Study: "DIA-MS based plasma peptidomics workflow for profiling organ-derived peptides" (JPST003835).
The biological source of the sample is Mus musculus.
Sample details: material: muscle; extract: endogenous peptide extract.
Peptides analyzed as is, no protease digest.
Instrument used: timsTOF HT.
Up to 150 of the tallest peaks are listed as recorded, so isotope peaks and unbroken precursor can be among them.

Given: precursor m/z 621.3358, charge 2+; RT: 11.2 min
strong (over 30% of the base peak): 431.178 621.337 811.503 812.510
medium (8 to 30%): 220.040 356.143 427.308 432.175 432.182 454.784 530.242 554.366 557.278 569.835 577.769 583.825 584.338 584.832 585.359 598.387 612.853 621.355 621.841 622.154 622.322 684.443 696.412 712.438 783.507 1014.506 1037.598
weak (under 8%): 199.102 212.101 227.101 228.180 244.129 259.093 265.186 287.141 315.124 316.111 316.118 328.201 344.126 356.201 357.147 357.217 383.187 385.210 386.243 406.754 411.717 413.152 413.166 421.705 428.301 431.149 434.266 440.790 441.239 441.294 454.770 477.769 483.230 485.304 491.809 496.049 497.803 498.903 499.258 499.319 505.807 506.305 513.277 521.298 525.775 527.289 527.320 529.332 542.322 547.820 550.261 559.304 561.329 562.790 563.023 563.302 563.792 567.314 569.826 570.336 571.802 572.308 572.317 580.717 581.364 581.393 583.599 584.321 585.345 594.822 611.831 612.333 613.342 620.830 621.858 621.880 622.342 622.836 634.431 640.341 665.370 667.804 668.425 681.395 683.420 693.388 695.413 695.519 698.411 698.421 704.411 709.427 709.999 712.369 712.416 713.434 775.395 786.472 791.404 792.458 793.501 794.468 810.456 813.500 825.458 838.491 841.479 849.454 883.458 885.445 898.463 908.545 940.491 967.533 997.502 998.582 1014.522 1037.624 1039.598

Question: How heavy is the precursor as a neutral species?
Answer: 1240.657 Da, i.e. (m/z − 1.00728) × 2.

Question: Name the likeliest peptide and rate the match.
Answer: VKEKLNVPEEG (90%)

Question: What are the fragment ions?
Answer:
316.11: y3-H2O
356.14: internal PEE
357.15: internal PEE M+1
357.22: b3
413.17: y4-H2O
431.18: y4
432.18: y4 M+1
454.78: b8(2+)
485.30: b4
530.24: y5
562.79: y10-H2O(2+)
563.30: y10-NH3(2+)
571.80: y10(2+)
572.31: y10(2+) M+1
581.36: b5-NH3
583.83: b10(2+)
584.32: b10(2+) M+1
598.39: b5
621.34: parent(2+)
621.84: parent(2+) M+1
684.44: a6
695.41: b6-NH3
712.44: b6
783.51: a7
793.50: b7-H2O
794.47: b7-NH3
811.50: b7
812.51: b7 M+1
908.55: b8
997.50: y9-NH3
1014.51: y9
1037.60: b9